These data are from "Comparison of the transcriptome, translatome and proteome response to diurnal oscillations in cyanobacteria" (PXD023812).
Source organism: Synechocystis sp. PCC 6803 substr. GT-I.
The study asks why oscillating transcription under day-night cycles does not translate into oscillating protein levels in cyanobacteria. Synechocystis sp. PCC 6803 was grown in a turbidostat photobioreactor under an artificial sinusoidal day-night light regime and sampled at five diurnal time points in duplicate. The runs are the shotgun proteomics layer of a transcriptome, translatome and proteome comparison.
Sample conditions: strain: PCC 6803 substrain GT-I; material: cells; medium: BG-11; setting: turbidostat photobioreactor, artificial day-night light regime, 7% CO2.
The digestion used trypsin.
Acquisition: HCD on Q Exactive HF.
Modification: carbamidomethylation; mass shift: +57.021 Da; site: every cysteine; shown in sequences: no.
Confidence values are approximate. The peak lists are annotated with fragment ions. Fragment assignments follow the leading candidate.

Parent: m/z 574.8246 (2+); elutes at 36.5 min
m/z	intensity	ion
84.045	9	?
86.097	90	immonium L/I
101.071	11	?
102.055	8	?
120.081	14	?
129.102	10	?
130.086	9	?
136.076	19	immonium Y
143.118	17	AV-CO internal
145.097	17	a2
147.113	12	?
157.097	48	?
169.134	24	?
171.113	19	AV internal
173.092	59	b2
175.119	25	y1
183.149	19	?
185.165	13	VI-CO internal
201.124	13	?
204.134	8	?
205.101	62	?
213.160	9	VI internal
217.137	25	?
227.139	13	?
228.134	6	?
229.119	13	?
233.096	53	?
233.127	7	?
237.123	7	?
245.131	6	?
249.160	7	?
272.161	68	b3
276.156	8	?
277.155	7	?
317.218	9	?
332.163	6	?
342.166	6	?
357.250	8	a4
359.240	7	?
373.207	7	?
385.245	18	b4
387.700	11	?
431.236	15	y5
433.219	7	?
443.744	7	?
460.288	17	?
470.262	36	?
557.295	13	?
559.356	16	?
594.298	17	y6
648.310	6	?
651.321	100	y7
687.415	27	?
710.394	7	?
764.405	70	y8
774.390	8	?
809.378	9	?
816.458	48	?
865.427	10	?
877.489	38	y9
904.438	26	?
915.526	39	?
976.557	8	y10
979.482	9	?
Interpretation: TAVILGYGGAAR [secure]
Modified residues: none | Intensity explained: 45% | Cleavages seen: 7 of 11 | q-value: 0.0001 | Order taken from the database: T1-A2, G8-A11
Likely also present: TMVEQVTALR/2 at m/z 574.31, with 233.096 -> b2 | 332.163 -> b3 | 359.240 -> y3 | 460.288 -> y4 | 559.356 -> y5 | 687.415 -> y6 | 816.458 -> y7 | 915.526 -> y8